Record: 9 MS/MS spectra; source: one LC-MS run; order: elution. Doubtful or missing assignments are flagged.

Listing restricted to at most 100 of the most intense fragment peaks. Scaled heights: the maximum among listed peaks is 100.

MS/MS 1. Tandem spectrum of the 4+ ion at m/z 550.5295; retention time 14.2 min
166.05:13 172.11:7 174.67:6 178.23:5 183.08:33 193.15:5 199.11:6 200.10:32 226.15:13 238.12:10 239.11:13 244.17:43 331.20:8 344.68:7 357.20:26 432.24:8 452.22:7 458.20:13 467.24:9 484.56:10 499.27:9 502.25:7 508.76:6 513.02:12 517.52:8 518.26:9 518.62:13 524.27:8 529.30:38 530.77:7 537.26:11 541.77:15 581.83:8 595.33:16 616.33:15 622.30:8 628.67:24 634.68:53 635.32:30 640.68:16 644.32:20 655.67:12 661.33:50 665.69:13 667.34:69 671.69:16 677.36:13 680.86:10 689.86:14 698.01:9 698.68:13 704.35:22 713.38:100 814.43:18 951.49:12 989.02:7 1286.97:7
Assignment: AQGQIRS[+79.9663]PTKTHTPSPTSPK
Confidence: 75%
Close rivals: AQGQIRSPT[+79.9663]KTHTPSPTSPK (confidence 15%); AQGQIRSPTKT[+79.9663]HTPSPTSPK (confidence 5%)
Peak assignments, taking the likeliest candidate: y2 244.17, y3 331.20, y4 432.24, y5 529.30, y6 616.33, y7 713.38, y7²⁺ 357.20, y8 814.43, y9 951.49, y13²⁺ 689.86, y18³⁺ 667.34, b2 200.10, y2-H2O 226.15, y9-H2O²⁺ 467.24, y10-NH3²⁺ 518.26, y13-H2O²⁺ 680.86, b2-NH3 183.08, b3-H2O 239.11, a2 172.11, PT internal 199.11

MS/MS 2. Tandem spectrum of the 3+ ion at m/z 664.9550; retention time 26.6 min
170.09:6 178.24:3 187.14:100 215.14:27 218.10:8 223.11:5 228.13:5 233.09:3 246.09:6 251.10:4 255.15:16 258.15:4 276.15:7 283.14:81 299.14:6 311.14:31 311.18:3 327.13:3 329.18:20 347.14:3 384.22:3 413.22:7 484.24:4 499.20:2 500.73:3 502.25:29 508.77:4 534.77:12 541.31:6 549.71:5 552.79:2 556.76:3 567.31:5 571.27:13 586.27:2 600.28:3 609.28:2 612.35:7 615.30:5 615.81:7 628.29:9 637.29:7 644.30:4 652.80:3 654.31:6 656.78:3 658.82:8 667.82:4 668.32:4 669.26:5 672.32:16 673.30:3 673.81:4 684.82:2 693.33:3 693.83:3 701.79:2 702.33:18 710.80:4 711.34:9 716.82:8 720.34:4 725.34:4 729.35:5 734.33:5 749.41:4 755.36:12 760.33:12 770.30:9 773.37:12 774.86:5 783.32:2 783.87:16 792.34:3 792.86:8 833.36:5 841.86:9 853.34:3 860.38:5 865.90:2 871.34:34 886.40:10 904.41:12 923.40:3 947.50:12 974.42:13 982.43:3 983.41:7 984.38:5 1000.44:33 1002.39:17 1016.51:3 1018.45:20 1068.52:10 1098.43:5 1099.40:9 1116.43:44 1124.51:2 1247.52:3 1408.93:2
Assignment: FYYSSGSSS[+79.9663]PTHAKSAHV
Confidence: 95%
Calculated mass: 1991.8415 Da
Order not fixed by the main ion series: G6-S9, P10-T11, S15-A16, H17-V18
Peak assignments: y2 255.15, y4 413.22, y5 541.31, y6 612.35, y7 749.41, y9 947.50, y13²⁺ 673.30, y14²⁺ 716.82, y15²⁺ 760.33, y16²⁺ 841.86, y17²⁺ 923.40, b2 311.14, y10-H3PO4²⁺ 508.77, y14-H3PO4²⁺ 667.82, y15-H3PO4²⁺ 711.34, a2 283.14, y14-H3PO4²⁺ iso1 668.32, y13²⁺ iso1 673.81

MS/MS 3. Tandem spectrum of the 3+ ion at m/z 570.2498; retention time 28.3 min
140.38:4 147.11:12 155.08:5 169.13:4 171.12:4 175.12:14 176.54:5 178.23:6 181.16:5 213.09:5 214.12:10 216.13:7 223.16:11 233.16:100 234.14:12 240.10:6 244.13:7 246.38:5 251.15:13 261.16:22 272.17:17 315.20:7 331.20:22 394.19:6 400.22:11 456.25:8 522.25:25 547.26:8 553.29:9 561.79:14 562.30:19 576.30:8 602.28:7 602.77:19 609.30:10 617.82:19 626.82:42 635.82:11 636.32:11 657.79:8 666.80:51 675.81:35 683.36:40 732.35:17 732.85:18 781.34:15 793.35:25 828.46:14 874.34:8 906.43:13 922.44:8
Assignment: FLEQSRS[+79.9663]PSVS[+79.9663]PSK
Confidence: 50%
Close rivals: FLEQS[+79.9663]RSPSVS[+79.9663]PSK (confidence 15%); FLEQSRSPS[+79.9663]VS[+79.9663]PSK (confidence 15%); FLEQSRS[+79.9663]PS[+79.9663]VSPSK (confidence 5%)
Peak assignments, taking the likeliest candidate: y1 147.11, y2 234.14, y3 331.20, b2 261.16, y2-H2O 216.13, y4-H3PO4 400.22, y10-H3PO4²⁺ 547.26, y12-H3PO4²⁺ 675.81, y13-H3PO4²⁺ 732.35, a2 233.16, y13-H3PO4²⁺ iso1 732.85

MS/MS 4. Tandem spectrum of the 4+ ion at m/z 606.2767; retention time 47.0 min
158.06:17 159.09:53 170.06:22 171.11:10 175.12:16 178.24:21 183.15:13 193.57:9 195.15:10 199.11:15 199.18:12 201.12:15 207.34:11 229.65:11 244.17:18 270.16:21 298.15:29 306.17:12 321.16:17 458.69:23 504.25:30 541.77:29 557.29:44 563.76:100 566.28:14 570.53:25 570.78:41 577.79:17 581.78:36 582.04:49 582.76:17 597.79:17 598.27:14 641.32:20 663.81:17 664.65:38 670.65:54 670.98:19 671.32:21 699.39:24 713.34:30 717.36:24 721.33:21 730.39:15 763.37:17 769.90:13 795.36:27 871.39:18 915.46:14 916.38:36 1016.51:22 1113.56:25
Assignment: WKELSKEDLS[+79.9663]PIC[+57.0215]DHSQNR
Confidence: 60%
Close rivals: WKELS[+79.9663]KEDLSPIC[+57.0215]DHSQNR (confidence 30%)
Peak assignments, taking the likeliest candidate: y1 175.12, y4 504.25, y5 641.32, y5²⁺ 321.16, y7 916.38, y7²⁺ 458.69, y9²⁺ 563.76, b8 1016.51, y10-H3PO4²⁺ 598.27, b2-NH3 298.15, p-H3PO4⁴⁺ 581.78, immonium W 159.09, p-H3PO4⁴⁺ iso1 582.04

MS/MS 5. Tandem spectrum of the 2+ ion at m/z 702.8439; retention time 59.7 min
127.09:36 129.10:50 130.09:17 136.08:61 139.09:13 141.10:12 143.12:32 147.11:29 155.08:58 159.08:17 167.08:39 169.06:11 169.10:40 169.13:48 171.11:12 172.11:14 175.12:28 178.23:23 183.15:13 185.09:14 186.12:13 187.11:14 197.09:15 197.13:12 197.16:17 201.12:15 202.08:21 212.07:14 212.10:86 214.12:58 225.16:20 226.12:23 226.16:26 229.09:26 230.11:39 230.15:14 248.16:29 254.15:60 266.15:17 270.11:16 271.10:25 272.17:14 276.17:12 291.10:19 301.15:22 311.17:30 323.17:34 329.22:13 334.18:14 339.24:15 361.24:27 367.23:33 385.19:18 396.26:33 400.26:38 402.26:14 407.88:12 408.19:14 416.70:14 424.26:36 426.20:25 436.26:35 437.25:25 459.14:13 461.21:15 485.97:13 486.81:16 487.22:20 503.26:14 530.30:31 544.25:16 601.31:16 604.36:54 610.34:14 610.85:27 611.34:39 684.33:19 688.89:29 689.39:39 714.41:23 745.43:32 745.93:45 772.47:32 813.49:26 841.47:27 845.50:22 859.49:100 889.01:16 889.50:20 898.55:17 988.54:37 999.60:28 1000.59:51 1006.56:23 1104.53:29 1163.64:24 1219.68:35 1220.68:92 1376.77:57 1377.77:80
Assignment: ASAAFSS[+79.9663]VGSVITK
Confidence: 85%
Close rivals: ASAAFS[+79.9663]SVGSVITK (confidence 15%)
Calculated mass: 1403.6698 Da
Order not fixed by the main ion series: A1-S2, F5-V8, G9-V11
Peak assignments, taking the likeliest candidate: y1 147.11, y2 248.16, y3 361.24, y6 604.36, y10 1104.53, b2 159.08, b3 230.11, b4 301.15, y1-H2O 129.10, y1-NH3 130.09, y2-H2O 230.15, y9-H3PO4 859.49, y10-H3PO4 1006.56, b3-H2O 212.10
Further peaks fit a co-eluting peptide: VNNSSLIGVGYTQTLRPGVK, charge 3, m/z 701.72; its peaks: b2 214.12, y4 400.26, y8 898.55, y9 999.60, y11 1219.68

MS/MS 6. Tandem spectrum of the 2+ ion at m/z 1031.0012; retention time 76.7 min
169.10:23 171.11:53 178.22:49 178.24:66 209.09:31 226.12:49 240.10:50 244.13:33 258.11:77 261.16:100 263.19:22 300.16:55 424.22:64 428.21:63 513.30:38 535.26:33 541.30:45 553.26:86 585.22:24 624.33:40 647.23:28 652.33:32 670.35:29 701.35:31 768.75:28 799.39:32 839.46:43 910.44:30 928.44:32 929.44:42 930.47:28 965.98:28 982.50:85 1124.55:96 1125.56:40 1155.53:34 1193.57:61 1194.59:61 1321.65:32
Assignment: GLEQLTKS[+79.9663]PVEFVEYNK
Confidence: 90%
Close rivals: GLEQLT[+79.9663]KSPVEFVEYNK (confidence 5%)
Calculated mass: 2059.9867 Da
Order not fixed by the main ion series: G1-L2, T6-S8, P9-V10, N16-K17
Peak assignments, taking the likeliest candidate: y2 261.16, y3 424.22, y4 553.26, y5 652.33, y6 799.39, y7 928.44, y9 1124.55, b2 171.11, b3 300.16, b4 428.21, b5 541.30, y2-NH3 244.13, y4-H2O 535.26, y7-H2O 910.44, y10-H3PO4 1193.57, b6-H2O 624.33, b8-H3PO4 839.46, a5 513.30, EQ-H2O internal 240.10, EQ internal 258.11, PVEFVE internal 701.35

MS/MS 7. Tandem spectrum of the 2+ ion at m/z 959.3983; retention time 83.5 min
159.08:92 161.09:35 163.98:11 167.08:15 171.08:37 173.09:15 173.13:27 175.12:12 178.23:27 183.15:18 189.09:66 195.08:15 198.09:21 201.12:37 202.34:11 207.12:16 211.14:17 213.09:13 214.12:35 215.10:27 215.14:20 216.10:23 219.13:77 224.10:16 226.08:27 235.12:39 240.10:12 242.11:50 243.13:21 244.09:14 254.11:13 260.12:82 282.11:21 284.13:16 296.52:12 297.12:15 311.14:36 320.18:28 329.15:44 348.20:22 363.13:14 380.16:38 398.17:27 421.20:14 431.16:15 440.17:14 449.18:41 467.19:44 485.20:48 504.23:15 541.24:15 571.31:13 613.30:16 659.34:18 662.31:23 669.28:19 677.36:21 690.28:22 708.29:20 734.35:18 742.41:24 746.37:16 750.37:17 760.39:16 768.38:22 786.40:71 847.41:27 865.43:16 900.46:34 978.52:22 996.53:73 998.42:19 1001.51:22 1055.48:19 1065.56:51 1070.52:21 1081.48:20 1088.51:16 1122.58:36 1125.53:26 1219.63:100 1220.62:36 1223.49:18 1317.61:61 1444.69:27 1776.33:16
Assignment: SATS[+79.9663]SSPGS[+79.9663]PIHSLETSL
Confidence: 40%
Close rivals: SATS[+79.9663]SSPGS[+79.9663]PLHSLETSL (confidence 40%); SATSSS[+79.9663]PGS[+79.9663]PIHSLETSL (confidence 10%)
Peak assignments, taking the likeliest candidate: y2 219.13, y3 320.18, y7 786.40, y9 996.53, y12 1317.61, b2 159.08, b3 260.12, y2-H2O 201.12, y9-H2O 978.52, y10-H3PO4 1065.56, y11-H3PO4 1122.58, y12-H3PO4 1219.63, b3-H2O 242.11, b4-H3PO4 329.15, PIH internal 348.20, PGS[+79.9663]PIH internal 669.28, PIHSLE internal 677.36

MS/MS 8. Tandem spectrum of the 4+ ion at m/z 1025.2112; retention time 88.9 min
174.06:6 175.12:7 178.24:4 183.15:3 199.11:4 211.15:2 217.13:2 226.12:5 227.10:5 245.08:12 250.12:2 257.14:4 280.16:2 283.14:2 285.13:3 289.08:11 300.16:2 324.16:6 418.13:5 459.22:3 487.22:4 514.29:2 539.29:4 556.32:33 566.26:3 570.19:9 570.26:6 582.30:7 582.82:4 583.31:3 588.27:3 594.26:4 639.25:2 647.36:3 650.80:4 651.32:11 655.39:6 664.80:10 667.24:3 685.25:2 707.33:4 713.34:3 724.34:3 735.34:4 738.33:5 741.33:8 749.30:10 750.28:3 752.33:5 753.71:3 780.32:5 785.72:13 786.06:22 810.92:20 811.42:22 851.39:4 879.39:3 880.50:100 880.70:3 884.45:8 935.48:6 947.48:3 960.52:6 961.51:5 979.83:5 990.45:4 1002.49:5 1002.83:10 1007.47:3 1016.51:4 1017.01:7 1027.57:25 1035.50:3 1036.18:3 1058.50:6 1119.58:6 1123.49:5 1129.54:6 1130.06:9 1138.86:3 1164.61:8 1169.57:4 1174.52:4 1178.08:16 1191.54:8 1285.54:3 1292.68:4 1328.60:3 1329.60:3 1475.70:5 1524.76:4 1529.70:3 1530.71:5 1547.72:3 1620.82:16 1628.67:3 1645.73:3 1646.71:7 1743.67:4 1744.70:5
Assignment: [+42.0106]-MDETS[+79.9663]PLVS[+79.9663]PERAQPPEYTFPSGSGAHFPQVPGGAVR
Confidence: 80%
Close rivals: [+42.0106]-MDET[+79.9663]SPLVS[+79.9663]PERAQPPEYTFPSGSGAHFPQVPGGAVR (confidence 10%)
Peak assignments, taking the likeliest candidate: y1 175.12, y6 556.32, y7 655.39, y9 880.50, y10 1027.57, y11 1164.61, y11²⁺ 582.82, y13 1292.68, y17 1620.82, y17²⁺ 810.92, y18²⁺ 884.45, y20²⁺ 1016.51, y22²⁺ 1129.54, y23²⁺ 1178.08, y23³⁺ 785.72, b1 174.06, b2 289.08, b3 418.13, b14 1743.67, y6-NH3 539.29, y23-NH3²⁺ 1169.57, b6-H3PO4 685.25, PL-CO internal 183.15, PE-CO internal 199.11, PL internal 211.15, QP internal 226.12, PE internal 227.10, DE internal 245.08, HF-CO internal 257.14, PGGA internal 283.14, HF internal 285.13, PPE internal 324.16, PPEY internal 487.22, PERAQ internal 582.30, PPEYT internal 588.27, PPEYTF internal 735.34, y23³⁺ iso1 786.06, y17²⁺ iso1 811.42, y20²⁺ iso1 1017.01

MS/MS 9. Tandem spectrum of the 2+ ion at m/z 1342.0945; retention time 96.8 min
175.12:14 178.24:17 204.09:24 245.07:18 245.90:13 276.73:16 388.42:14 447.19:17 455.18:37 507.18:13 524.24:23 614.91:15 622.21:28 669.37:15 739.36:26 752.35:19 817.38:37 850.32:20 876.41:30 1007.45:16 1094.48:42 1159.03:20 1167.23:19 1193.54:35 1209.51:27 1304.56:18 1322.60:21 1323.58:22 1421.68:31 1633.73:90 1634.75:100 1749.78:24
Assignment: S[+79.9663]LPSLEDIDPDVLDSMHSLGC[+57.0215]FR
Confidence: 60%
Close rivals: SLPS[+79.9663]LEDIDPDVLDSMHSLGC[+57.0215]FR (confidence 30%)
Peak assignments, taking the likeliest candidate: y1 175.12, y6 739.36, y7 876.41, y8 1007.45, y9 1094.48, y10 1209.51, y11 1322.60, y12 1421.68, y14 1633.73, y14²⁺ 817.38, y21-NH3²⁺ 1193.54, ED internal 245.07, LDSM internal 447.19

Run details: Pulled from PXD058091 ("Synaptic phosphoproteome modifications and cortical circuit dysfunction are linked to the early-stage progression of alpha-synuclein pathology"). The sample analysed here came from Mus musculus. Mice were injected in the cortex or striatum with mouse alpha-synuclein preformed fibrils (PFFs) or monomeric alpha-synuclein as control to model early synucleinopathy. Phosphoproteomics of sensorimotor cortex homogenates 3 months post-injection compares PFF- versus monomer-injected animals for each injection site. Cortex homogenized in ammonium bicarbonate with inhibitors, acetone precipitated, reduced/alkylated (iodoethanol), barocycler trypsin digestion, C18 desalting, PolyMAC phosphopeptide enrichment; nanoLC C18 160-min gradient, Orbitrap Fusion Lumos DDA HCD. The enzyme used for digestion was trypsin. The instrument was Orbitrap Fusion Lumos, and the fragmentation method was HCD.